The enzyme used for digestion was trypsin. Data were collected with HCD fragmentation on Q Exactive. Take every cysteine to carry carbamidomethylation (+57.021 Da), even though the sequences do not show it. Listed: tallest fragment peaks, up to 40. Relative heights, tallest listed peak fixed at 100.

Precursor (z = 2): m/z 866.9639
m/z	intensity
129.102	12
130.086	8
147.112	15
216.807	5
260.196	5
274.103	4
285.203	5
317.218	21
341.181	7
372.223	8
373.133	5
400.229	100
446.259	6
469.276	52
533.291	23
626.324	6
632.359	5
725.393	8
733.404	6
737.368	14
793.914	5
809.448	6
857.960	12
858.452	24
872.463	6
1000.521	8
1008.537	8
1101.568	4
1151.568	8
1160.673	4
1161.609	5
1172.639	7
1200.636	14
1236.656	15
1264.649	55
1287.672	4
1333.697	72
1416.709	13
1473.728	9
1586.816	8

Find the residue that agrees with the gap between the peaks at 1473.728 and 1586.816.
A difference of 113.088 is observed; it matches leucine or isoleucine (L/I), residue mass 113.084.

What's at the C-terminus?
Lysine (K).

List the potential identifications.
RKDPEVFQTVSEGLK
Confidence: 99%

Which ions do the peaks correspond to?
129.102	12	y1-18
130.086	8	y1-17
147.112	15	y1
216.807	5	?
260.196	5	y2
274.103	4	SEG internal
285.203	5	b2
317.218	21	y3
341.181	7	KDP internal
372.223	8	?
373.133	5	?
400.229	100	b3
446.259	6	y4
469.276	52	?
533.291	23	y5
626.324	6	b5
632.359	5	y6
725.393	8	b6
733.404	6	y7
737.368	14	b13^2
793.914	5	b14^2
809.448	6	?
857.960	12	precursor-18^2
858.452	24	precursor-17^2
872.463	6	b7
1000.521	8	b8
1008.537	8	y9
1101.568	4	b9
1151.568	8	?
1160.673	4	?
1161.609	5	?
1172.639	7	a10
1200.636	14	b10
1236.656	15	y11
1264.649	55	?
1287.672	4	b11
1333.697	72	y12
1416.709	13	b12
1473.728	9	b13
1586.816	8	b14

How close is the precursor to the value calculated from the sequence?
By calculation the m/z is 866.9651, which means an error of -1.3 ppm.

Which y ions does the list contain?
y1, y2, y3, y4, y5, y6, y7, y9, y11 and y12.

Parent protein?
EH domain-containing protein 3 (EHD3, Q9NZN3), residues 12 to 26.